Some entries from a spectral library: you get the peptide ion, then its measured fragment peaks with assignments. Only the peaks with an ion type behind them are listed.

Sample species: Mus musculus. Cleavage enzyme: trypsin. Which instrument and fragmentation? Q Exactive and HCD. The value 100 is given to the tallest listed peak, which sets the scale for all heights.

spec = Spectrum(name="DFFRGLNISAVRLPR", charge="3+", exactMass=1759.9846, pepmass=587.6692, mass_to_charge=[175.119,235.107,263.101,272.171,385.254,414.245,425.709,524.328,549.326,549.661,581.656,581.995,598.368,623.392,640.417,667.903,688.876,694.434,736.371,741.438,781.464,833.404,850.414], RelativeIntensity=[18,35,14,11,7,6,9,12,85,100,8,36,25,10,18,24,9,18,11,19,21,7,30], ion=["y1","a2","b2","y2","y3","internal-SAVR","b7^2","y4-NH3","y14^3","y14^3 M+1","prec-H2O^3","prec-NH3^3","y11^2","y5-NH3","y5","y12-NH3^2","b12^2","y6-NH3","b6","y13-NH3^2","y7-NH3","b7-NH3","b7"])
Certainty: 0.99